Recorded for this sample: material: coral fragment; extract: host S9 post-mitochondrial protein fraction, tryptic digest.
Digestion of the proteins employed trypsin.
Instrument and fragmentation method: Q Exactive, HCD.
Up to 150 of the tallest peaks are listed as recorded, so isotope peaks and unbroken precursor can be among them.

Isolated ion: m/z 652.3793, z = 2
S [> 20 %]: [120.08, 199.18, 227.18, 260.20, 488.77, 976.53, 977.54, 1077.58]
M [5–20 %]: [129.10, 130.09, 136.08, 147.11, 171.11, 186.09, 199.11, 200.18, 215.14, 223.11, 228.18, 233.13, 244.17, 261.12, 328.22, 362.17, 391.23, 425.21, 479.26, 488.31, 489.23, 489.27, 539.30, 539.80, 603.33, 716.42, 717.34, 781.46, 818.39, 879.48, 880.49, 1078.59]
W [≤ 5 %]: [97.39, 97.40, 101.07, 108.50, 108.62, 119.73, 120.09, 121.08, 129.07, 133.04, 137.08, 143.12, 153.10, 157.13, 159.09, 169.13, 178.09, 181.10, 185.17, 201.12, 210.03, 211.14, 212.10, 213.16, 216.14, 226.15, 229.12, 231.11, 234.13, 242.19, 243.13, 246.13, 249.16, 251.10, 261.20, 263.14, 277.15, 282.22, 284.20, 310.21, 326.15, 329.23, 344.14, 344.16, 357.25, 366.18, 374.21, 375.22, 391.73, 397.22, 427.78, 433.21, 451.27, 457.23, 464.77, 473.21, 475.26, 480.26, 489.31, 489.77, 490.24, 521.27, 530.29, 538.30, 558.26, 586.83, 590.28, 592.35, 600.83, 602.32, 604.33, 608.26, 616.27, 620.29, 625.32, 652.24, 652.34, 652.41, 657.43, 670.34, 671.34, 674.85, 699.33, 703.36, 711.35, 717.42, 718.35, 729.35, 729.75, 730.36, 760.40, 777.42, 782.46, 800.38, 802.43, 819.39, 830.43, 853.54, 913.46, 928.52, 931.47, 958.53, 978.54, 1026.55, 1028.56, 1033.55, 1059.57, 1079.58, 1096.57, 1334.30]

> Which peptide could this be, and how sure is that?
LITPYLDLDIK 99%

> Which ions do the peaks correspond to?
129.10  y(1)-H2O
130.09  y(1)-NH3
136.08  imm(Y)
137.08  imm(Y) M+1
147.11  y(1)
171.11  internal-TP-CO
181.10  internal-TP-H2O
199.11  internal-TP
199.18  a(2)
200.18  a(2) M+1
201.12  internal-LD-CO
215.14  internal-IT
216.14  internal-IT M+1
227.18  b(2)
228.18  b(2) M+1
229.12  internal-LD
233.13  internal-PY-CO
234.13  internal-PY-CO M+1
242.19  y(2)-H2O
249.16  internal-YL-CO
260.20  y(2)
261.12  internal-PY
261.20  y(2) M+1
277.15  internal-YL
310.21  b(3)-H2O
328.22  b(3)
329.23  b(3) M+1
344.14  internal-DLD
344.16  internal-TPY-H2O
362.17  internal-TPY
374.21  internal-PYL
375.22  y(3)
457.23  internal-LDLD
475.26  internal-ITPY
488.31  y(4)
488.77  y(8) 2+
489.23  internal-PYLD
489.27  y(8) 2+ M+1
489.77  y(8) 2+ M+2
530.29  y(9)-H2O 2+
539.30  y(9) 2+
539.80  y(9) 2+ M+1
586.83  y(10)-H2O 2+
602.32  internal-PYLDL
603.33  y(5)
604.33  y(5) M+1
716.42  y(6)
717.34  internal-PYLDLD
717.42  y(6) M+1
718.35  internal-PYLDLD M+1
879.48  y(7)
880.49  y(7) M+1
958.53  y(8)-H2O
976.53  y(8)
977.54  y(8) M+1
978.54  y(8) M+2
1026.55  b(9)-H2O
1059.57  y(9)-H2O
1077.58  y(9)
1078.59  y(9) M+1
1079.58  y(9) M+2